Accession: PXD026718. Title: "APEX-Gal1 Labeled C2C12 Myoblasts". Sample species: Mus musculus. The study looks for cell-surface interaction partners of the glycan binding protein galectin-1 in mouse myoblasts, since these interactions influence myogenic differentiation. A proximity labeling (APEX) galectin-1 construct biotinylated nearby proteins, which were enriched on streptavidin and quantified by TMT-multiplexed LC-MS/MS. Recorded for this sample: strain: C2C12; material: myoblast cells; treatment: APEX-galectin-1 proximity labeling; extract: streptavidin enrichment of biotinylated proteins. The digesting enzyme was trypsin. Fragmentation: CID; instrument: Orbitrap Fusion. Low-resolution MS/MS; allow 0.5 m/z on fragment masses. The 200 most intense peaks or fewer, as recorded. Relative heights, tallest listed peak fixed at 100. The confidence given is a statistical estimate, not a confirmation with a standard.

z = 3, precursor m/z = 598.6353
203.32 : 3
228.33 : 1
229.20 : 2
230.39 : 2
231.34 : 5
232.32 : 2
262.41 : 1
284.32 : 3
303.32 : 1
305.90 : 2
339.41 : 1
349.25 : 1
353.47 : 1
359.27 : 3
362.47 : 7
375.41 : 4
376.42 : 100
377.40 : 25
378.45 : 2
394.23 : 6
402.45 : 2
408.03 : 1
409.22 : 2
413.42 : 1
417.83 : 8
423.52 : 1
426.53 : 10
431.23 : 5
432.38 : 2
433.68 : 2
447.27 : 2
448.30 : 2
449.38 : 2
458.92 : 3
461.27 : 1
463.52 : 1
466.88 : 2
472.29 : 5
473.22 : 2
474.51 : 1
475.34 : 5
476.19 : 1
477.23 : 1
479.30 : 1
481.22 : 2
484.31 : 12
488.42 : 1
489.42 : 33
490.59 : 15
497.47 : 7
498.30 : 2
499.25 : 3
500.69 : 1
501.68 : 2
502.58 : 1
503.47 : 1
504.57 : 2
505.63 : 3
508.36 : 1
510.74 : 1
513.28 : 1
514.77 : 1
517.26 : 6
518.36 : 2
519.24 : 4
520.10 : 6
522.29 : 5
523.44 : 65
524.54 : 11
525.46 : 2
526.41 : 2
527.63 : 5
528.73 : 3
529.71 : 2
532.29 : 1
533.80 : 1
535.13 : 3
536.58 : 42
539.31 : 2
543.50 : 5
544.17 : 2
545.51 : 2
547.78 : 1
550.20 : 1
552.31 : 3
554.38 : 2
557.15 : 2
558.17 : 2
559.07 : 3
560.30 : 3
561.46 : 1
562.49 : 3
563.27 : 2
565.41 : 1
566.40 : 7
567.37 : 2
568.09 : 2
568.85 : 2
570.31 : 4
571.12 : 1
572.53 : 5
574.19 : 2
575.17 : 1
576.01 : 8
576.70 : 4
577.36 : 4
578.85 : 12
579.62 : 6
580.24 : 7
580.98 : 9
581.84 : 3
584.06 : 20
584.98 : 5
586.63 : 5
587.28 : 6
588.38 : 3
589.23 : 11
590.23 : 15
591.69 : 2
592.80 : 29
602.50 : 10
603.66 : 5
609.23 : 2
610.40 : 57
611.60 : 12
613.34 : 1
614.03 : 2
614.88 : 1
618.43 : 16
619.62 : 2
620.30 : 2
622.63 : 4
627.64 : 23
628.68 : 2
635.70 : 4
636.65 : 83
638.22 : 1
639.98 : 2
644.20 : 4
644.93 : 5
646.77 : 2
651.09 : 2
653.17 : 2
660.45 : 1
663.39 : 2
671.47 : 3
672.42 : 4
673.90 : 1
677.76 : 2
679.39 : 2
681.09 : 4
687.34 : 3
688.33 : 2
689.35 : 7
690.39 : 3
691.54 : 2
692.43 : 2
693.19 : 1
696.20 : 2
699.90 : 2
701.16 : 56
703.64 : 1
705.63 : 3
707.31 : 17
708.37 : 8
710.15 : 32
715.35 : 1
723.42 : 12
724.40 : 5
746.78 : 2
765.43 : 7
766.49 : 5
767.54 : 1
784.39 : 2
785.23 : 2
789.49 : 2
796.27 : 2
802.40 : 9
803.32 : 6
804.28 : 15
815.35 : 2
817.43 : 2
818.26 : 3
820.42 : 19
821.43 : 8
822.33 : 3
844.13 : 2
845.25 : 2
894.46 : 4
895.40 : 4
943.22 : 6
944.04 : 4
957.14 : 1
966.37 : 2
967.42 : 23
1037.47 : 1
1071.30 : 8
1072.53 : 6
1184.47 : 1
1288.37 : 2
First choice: AFHEDDEVQLSFK[+229.1629]
Reliability: 98%
Close rivals: none
Chemical formula: C78[13C]4H121N18[15N]O26
Calculated mass: 1792.8835 Da
Precursor mass error: +0.3 ppm
Explained intensity: 42%
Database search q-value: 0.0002
Protein match: Platelet-derived growth factor receptor beta (Pdgfrb, P05622)
Residues the ladder does not order: A1-V8
Ions assigned: 376.42 -> y1, 523.44 -> y2, 610.40 -> y3, 723.42 -> y4, 426.53 -> y5^2, 1071.30 -> b9, 536.58 -> b9^2, 636.65 -> b11^2, 710.15 -> b12^2, 584.06 -> b10-H2O^2, 701.16 -> b12-H2O^2, 377.40 -> y1 isotope, 524.54 -> y2 isotope, 611.60 -> y3 isotope, 724.40 -> y4 isotope